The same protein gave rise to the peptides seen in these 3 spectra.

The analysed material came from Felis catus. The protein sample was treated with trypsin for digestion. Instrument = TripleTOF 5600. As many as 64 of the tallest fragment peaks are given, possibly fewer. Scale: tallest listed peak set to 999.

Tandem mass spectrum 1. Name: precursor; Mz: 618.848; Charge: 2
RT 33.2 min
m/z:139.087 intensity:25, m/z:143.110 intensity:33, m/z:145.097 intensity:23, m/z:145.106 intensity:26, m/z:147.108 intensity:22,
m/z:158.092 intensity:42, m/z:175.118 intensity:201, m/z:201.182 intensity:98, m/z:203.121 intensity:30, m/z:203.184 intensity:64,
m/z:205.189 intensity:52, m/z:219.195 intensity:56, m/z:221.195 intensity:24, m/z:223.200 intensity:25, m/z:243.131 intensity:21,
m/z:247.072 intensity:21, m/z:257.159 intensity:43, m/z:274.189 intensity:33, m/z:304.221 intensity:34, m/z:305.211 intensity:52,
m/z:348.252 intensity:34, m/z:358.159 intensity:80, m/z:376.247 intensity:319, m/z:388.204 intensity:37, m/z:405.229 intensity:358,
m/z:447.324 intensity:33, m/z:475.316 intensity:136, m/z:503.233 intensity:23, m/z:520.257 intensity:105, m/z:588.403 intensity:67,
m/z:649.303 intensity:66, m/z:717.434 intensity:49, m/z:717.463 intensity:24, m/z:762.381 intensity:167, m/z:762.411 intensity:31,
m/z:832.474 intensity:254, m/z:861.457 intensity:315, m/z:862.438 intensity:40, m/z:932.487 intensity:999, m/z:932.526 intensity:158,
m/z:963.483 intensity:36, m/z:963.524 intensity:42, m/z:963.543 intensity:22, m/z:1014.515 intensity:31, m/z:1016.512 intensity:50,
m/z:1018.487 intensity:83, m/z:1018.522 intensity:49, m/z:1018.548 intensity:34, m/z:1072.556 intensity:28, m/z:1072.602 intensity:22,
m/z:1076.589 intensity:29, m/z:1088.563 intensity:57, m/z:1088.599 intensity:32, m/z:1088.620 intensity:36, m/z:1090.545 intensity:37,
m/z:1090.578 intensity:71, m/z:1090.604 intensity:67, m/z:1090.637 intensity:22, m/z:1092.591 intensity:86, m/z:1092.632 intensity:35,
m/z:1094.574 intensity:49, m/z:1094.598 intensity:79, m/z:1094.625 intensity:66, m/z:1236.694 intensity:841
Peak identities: 158.092 = y(1)-NH3; 175.118 = y(1); 257.159 = y(2)-NH3; 274.189 = y(2); 305.211 = intact tag; 348.252 = a(1); 358.159 = int LED; 376.247 = b(1); 388.204 = y(3)-NH3; 405.229 = y(3); 447.324 = a(2); 475.316 = b(2); 503.233 = y(4)-NH3; 520.257 = y(4); 588.403 = b(3); 649.303 = y(5); 717.434 = b(4); 762.381 = y(6); 832.474 = b(5); 861.457 = y(7); 963.524 = b(6); 1236.694 = precursor
Suggested sequence: [iTRAQ8plex]-AVLEDMVR
Reliability: very strong

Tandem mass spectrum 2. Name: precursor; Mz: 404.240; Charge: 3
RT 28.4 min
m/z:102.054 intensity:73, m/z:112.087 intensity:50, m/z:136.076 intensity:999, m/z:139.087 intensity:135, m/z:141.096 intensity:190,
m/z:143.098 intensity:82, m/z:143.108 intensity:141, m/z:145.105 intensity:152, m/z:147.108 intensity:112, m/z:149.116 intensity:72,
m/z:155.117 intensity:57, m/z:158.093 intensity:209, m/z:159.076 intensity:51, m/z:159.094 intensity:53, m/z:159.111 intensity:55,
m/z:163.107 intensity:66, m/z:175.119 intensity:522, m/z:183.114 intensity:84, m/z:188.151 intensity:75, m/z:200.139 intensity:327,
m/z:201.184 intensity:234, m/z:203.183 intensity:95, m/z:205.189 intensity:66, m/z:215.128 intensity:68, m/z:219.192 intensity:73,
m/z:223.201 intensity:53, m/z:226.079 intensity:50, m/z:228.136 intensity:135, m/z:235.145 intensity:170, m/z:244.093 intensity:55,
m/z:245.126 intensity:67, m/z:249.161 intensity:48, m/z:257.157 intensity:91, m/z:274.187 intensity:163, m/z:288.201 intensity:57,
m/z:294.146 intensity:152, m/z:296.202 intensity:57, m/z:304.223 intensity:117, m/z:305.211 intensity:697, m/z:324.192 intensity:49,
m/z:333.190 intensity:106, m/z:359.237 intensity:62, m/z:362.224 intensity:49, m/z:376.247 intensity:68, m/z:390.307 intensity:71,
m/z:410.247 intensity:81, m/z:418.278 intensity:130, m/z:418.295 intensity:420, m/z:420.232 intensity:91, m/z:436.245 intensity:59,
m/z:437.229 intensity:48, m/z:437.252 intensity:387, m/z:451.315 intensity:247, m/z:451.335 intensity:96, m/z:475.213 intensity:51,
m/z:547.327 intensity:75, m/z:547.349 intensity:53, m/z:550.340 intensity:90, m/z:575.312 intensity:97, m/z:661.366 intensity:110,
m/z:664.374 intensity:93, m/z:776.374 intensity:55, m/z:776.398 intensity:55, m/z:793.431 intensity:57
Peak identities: 102.054 = Imm-E; 112.087 = Imm-R-NH3; 136.076 = Imm-Y; 158.093 = y(1)-NH3; 175.119 = y(1); 257.157 = y(2)-NH3; 274.187 = y(2); 305.211 = intact tag; 390.307 = a(1); 418.295 = b(1); 420.232 = y(3)-NH3; 437.252 = y(3); 547.349 = b(2); 550.340 = y(4); 664.374 = y(5); 776.398 = y(6)-NH3; 793.431 = y(6)
Suggested sequence: [iTRAQ8plex]-IENIYVR
Reliability: very strong

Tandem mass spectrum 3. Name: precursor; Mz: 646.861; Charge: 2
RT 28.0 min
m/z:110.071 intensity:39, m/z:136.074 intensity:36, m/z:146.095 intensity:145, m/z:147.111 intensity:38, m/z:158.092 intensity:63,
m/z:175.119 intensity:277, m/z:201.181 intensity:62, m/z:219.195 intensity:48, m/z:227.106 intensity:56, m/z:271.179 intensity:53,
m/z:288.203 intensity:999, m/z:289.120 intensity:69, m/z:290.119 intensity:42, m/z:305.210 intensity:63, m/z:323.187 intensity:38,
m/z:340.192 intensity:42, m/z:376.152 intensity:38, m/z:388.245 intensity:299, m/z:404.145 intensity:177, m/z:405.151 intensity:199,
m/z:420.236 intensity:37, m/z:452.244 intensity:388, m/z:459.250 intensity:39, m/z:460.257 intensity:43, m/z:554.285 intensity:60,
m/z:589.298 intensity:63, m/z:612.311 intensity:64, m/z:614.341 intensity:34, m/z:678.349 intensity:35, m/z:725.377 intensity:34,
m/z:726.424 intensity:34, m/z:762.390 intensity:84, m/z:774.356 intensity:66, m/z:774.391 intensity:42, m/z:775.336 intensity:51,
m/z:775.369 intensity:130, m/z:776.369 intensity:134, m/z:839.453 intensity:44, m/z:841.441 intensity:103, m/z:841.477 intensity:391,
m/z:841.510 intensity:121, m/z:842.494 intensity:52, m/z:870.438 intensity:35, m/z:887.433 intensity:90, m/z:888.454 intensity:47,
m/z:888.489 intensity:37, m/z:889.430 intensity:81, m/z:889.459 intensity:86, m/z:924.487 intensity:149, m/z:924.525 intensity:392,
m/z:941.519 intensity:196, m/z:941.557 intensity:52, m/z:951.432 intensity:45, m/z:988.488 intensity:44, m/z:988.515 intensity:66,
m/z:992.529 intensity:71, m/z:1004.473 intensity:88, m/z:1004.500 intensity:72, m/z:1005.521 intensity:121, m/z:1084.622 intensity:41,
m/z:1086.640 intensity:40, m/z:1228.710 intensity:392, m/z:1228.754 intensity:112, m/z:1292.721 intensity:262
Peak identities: 158.092 = y(1)-NH3; 175.119 = y(1); 271.179 = y(2)-NH3; 288.203 = y(2); 305.210 = intact tag; 452.244 = b(1); 554.285 = int PELVD; 614.341 = b(3)-CH4SO; 678.349 = b(3); 841.477 = y(7); 941.519 = b(6)-CH4SO; 1005.521 = b(6); 1292.721 = precursor
Suggested sequence: [iTRAQ8plex]-M[Oxidation]PELVDLR
Reliability: strong

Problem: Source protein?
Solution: Long-chain-fatty-acid--CoA ligase (ACSL1, A0ABI7X0R7).

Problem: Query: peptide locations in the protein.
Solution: MPELVDLR (12-19), IENIYVR (599-605), AVLEDMVR (659-666).

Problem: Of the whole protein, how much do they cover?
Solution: Covered: 23 of 724 residues = 3%.